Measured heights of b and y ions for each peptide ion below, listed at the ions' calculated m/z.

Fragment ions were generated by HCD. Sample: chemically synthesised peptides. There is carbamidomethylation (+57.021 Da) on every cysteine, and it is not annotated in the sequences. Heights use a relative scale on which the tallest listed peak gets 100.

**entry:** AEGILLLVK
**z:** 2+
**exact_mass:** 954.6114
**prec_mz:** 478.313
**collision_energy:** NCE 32
| Ion m/z | RelativeIntensity % | label |
| --- | --- | --- |
| 884.582 | 8 | y8 |
| 755.539 | 100 | y7 |
| 698.517 | 8 | y6 |
| 597.361 | 3 | b6 |
| 585.433 | 64 | y5 |
| 484.277 | 3 | b5 |
| 472.349 | 37 | y4 |
| 371.193 | 6 | b4 |
| 359.265 | 49 | y3 |
| 293.220 | 2 | y5++ |
| 258.108 | 46 | b3 |
| 246.181 | 46 | y2 |
| 201.087 | 90 | b2 |
| 147.113 | 24 | y1 |

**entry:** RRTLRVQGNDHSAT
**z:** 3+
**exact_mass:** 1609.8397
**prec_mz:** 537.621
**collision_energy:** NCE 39
| Ion m/z | RelativeIntensity % | label |
| --- | --- | --- |
| 667.363 | 6 | b11++ |
| 598.834 | 100 | b10++ |
| 541.320 | 26 | b9++ |
| 484.299 | 4 | b8++ |
| 342.225 | 4 | b5++ |
| 191.103 | 4 | y2 |
| 157.108 | 4 | b2++ |
| 120.066 | 11 | y1 |

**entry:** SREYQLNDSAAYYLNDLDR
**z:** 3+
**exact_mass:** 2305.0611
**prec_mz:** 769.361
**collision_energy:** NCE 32
| Ion m/z | RelativeIntensity % | label |
| --- | --- | --- |
| 1561.692 | 2 | b13 |
| 1398.628 | 11 | b12 |
| 1300.617 | 5 | y11 |
| 1235.565 | 41 | b11 |
| 1213.585 | 13 | y10 |
| 1164.528 | 18 | b10 |
| 1142.548 | 41 | y9 |
| 1093.491 | 9 | b9 |
| 1071.510 | 64 | y8 |
| 1006.459 | 21 | b8 |
| 908.447 | 100 | y7 |
| 891.432 | 20 | b7 |
| 777.389 | 30 | b6 |
| 745.384 | 92 | y6 |
| 699.818 | 1 | b12++ |
| 664.305 | 37 | b5 |
| 632.300 | 73 | y5 |
| 618.286 | 6 | b11++ |
| 582.768 | 6 | b10++ |
| 547.249 | 9 | b9++ |
| 536.259 | 13 | y8++ |
| 536.246 | 13 | b4 |
| 518.257 | 13 | y4 |
| 503.733 | 10 | b8++ |
| 454.727 | 2 | y7++ |
| 446.220 | 2 | b7++ |
| 403.230 | 25 | y3 |
| 389.198 | 4 | b6++ |
| 373.196 | 4 | y6++ |
| 373.183 | 4 | b3 |
| 332.656 | 7 | b5++ |
| 290.146 | 9 | y2 |
| 244.140 | 2 | b2 |
| 175.119 | 35 | y1 |

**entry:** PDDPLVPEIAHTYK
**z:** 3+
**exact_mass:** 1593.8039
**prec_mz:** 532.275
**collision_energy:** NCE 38
| Ion m/z | RelativeIntensity % | label |
| --- | --- | --- |
| 958.499 | 67 | y8 |
| 861.446 | 23 | y7 |
| 734.372 | 13 | b7 |
| 732.404 | 33 | y6 |
| 637.319 | 26 | b6 |
| 619.320 | 41 | y5 |
| 548.283 | 41 | y4 |
| 538.251 | 72 | b5 |
| 479.753 | 43 | y8++ |
| 425.167 | 60 | b4 |
| 411.224 | 20 | y3 |
| 328.114 | 100 | b3 |
| 213.087 | 31 | b2 |
| 147.113 | 88 | y1 |

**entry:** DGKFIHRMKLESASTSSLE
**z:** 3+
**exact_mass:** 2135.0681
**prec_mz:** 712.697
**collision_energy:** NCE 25
| Ion m/z | RelativeIntensity % | label |
| --- | --- | --- |
| 995.015 | 47 | b18++ |
| 938.473 | 100 | b17++ |
| 894.957 | 31 | b16++ |
| 851.441 | 18 | b15++ |
| 800.917 | 15 | b14++ |
| 757.401 | 9 | b13++ |
| 348.177 | 6 | y3 |
| 261.145 | 38 | y2 |
| 148.060 | 76 | y1 |

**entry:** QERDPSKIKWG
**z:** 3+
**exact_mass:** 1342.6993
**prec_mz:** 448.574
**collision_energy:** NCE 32
| Ion m/z | RelativeIntensity % | label |
| --- | --- | --- |
| 841.416 | 4 | b7 |
| 718.425 | 18 | y6 |
| 713.321 | 5 | b6 |
| 631.393 | 15 | y5 |
| 543.806 | 4 | y9++ |
| 529.237 | 100 | b4 |
| 503.298 | 11 | y4 |
| 414.210 | 8 | b3 |
| 408.242 | 69 | y7++ |
| 390.214 | 20 | y3 |
| 359.716 | 5 | y6++ |
| 313.648 | 3 | b5++ |
| 265.122 | 4 | b4++ |
| 262.119 | 23 | y2 |

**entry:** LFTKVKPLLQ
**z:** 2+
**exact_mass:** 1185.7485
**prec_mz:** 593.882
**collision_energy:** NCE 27
| Ion m/z | RelativeIntensity % | label |
| --- | --- | --- |
| 1073.672 | 4 | y9 |
| 1040.687 | 50 | b9 |
| 927.603 | 57 | b8 |
| 926.603 | 73 | y8 |
| 825.556 | 35 | y7 |
| 814.519 | 3 | b7 |
| 717.466 | 15 | b6 |
| 697.461 | 64 | y6 |
| 598.392 | 43 | y5 |
| 589.371 | 37 | b5 |
| 537.340 | 60 | y9++ |
| 520.847 | 22 | b9++ |
| 490.302 | 11 | b4 |
| 470.297 | 53 | y4 |
| 464.305 | 38 | b8++ |
| 463.805 | 100 | y8++ |
| 413.281 | 11 | y7++ |
| 407.763 | 1 | b7++ |
| 373.245 | 2 | y3 |
| 362.207 | 22 | b3 |
| 261.160 | 69 | b2 |
| 260.160 | 38 | y2 |
| 147.076 | 84 | y1 |

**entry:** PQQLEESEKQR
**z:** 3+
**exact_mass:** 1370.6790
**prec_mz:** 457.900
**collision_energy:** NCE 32
| Ion m/z | RelativeIntensity % | label |
| --- | --- | --- |
| 1018.516 | 34 | y8 |
| 905.432 | 66 | y7 |
| 776.390 | 68 | y6 |
| 647.347 | 100 | y5 |
| 637.820 | 36 | y10++ |
| 596.304 | 33 | b5 |
| 573.791 | 47 | y9++ |
| 560.315 | 37 | y4 |
| 509.762 | 52 | y8++ |
| 467.261 | 32 | b4 |
| 453.220 | 27 | y7++ |
| 431.272 | 80 | y3 |
| 388.698 | 32 | y6++ |
| 354.177 | 73 | b3 |
| 324.177 | 60 | y5++ |
| 303.178 | 59 | y2 |
| 226.119 | 94 | b2 |
| 216.140 | 9 | y3++ |
| 175.119 | 50 | y1 |

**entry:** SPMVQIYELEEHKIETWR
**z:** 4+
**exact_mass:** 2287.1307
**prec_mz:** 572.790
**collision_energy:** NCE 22
| Ion m/z | RelativeIntensity % | label |
| --- | --- | --- |
| 948.450 | 13 | b8 |
| 937.476 | 7 | y14++ |
| 873.446 | 14 | y13++ |
| 819.407 | 9 | b7 |
| 816.904 | 52 | y12++ |
| 792.890 | 3 | b13++ |
| 735.373 | 100 | y11++ |
| 734.373 | 10 | y17+++ |
| 702.023 | 57 | y16+++ |
| 670.852 | 62 | y10++ |
| 658.342 | 33 | y15+++ |
| 656.344 | 56 | b6 |
| 625.320 | 22 | y14+++ |
| 614.309 | 36 | y9++ |
| 591.289 | 7 | y4 |
| 582.633 | 8 | y13+++ |
| 566.624 | 15 | b14+++ |
| 549.788 | 12 | y8++ |
| 544.939 | 29 | y12+++ |
| 543.260 | 33 | b5 |
| 490.584 | 3 | y11+++ |
| 485.267 | 9 | y7++ |
| 462.246 | 3 | y3 |
| 447.570 | 8 | y10+++ |
| 415.201 | 8 | b4 |
| 409.875 | 2 | y9+++ |
| 316.133 | 3 | b3 |
| 185.092 | 15 | b2 |